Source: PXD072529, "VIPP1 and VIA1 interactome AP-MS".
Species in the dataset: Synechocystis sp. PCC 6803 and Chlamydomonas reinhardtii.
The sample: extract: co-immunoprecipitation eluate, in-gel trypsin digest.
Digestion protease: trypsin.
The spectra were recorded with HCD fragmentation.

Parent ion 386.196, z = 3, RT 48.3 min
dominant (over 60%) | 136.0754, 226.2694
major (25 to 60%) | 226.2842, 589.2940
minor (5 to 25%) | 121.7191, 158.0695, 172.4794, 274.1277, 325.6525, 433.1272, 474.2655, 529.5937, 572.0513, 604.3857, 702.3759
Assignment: YGPHIDGLER
Probability correct: 90%
Mods: none; Elemental formula: C51H77N15O16; Calculated mass: 1155.5673 Da; Protein: Fe2OG dioxygenase domain-containing protein (CHLRE_01g014650v5, A0A2K3E5Q0); Location: 166-175; Observed mass: 1155.566 Da
Peaks accounted for: 136.0754 (Imm-Y); 474.2655 (y4); 589.2940 (y5); 702.3759 (y6)